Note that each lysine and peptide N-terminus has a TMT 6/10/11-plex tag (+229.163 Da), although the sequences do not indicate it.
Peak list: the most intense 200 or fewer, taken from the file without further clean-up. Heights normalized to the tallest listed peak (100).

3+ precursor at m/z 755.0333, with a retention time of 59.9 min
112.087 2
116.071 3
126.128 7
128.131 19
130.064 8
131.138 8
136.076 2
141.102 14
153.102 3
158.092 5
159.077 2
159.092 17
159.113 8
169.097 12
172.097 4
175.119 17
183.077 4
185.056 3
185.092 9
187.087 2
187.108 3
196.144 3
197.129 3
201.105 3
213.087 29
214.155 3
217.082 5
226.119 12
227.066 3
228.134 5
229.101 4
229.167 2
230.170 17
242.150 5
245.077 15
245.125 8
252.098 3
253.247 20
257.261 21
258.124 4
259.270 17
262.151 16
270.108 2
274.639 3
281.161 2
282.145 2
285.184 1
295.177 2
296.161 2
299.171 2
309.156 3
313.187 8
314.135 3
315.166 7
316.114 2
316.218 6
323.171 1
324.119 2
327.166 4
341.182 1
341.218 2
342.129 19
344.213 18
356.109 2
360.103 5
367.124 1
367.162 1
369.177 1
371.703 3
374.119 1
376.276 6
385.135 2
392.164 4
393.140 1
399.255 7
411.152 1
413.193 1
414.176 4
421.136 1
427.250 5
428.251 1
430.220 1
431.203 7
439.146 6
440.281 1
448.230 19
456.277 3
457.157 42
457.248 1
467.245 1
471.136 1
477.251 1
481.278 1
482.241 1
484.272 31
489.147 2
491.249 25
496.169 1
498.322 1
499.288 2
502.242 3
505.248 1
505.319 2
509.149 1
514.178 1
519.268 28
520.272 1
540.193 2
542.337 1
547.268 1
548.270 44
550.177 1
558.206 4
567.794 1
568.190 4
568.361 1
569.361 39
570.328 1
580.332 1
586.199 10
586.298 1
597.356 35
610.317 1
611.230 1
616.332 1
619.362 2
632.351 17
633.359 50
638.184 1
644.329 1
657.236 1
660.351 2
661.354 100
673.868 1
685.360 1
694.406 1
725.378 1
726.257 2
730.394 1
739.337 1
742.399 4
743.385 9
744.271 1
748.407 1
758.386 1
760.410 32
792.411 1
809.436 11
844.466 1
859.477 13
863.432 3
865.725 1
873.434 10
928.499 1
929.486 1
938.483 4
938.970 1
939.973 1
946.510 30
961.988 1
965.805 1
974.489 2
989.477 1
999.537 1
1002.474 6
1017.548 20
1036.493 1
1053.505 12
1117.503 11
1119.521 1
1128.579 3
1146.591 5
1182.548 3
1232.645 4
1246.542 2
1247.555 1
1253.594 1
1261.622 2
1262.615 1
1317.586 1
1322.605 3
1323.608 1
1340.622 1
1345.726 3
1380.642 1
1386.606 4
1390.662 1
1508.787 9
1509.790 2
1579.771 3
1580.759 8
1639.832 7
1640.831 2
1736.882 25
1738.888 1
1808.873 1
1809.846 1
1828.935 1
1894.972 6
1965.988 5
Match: NM[Oxidation]GLPDEDEASVQLAWSR - 0.99
Calculated monoisotopic mass: 2262.0790 Da; Precursor error: -0.4 ppm; Explained intensity: 70%; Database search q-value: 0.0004; From protein: Dienelactone hydrolase domain-containing protein (KIW84_075466, A0A9D4VWR4); Residues: 246-263; Protein's organism: Pisum sativum; Measured neutral mass: 2262.078 Da
Peak annotations:
Imm-R-NH3: 112.087
reporter: 126.128
reporter: 128.131
reporter: 131.138
y1-NH3: 158.092
internal AS: 159.077
Imm-W: 159.092
internal SV-CO: 159.113
internal SV-H2O: 169.097
y1: 175.119
internal PD-CO: 185.092
internal SV: 187.108
internal PD: 213.087
internal QL-CO: 214.155
internal DE-CO: 217.082
internal DE-H2O: 227.066
internal VQ: 228.134
cleaved tag: 230.170
internal QL: 242.150
internal DE: 245.077
y2-NH3: 245.125
internal AW: 258.124
y2: 262.151
internal QLA: 313.187
internal SVQ: 315.166
internal DEA: 316.114
a1: 316.218
internal PDE-H2O: 324.119
internal VQL: 341.218
internal PDE: 342.129
b1: 344.213
internal EDE-H2O: 356.109
internal DED: 360.103
y6-H2O²⁺: 371.703
internal EDE: 374.119
b2-CH4SO: 427.250
internal SVQL: 428.251
y3-H2O: 430.220
y3-NH3: 431.203
y3: 448.230
internal PDED: 457.157
b3-CH4SO: 484.272
internal DEDE: 489.147
b2: 491.249
y4-NH3: 502.242
y4: 519.268
y4 isotope: 520.272
b3: 548.270
internal PDEDE: 586.199
b4-CH4SO: 597.356
y5: 632.351
a4: 633.359
b4-NH3: 644.329
internal PDEDEA: 657.236
b4: 661.354
b5-CH4SO: 694.406
y6-H2O: 742.399
y6-NH3: 743.385
y6: 760.410
b6-CH4SO: 809.436
y7: 859.477
b6: 873.434
y8-H2O: 928.499
y8-NH3: 929.486
b7-CH4SO: 938.483
y8: 946.510
y9-H2O: 999.537
b7: 1002.474
y9: 1017.548
b8-CH4SO: 1053.505
b8: 1117.503
y10-H2O: 1128.579
y10: 1146.591
b9-CH4SO: 1182.548
b9: 1246.542
b9 isotope: 1247.555
y11: 1261.622
y11 isotope: 1262.615
b10: 1317.586
b11-CH4SO: 1340.622
b11-H2O: 1386.606
y12: 1390.662

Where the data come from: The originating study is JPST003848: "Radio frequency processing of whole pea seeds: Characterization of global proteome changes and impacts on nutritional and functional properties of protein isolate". This sample is of Lathyrus oleraceus subsp. oleraceus origin. Conditions of this sample: material: seed protein isolate. Proteins were cut into peptides with trypsin. Acquired on Q Exactive.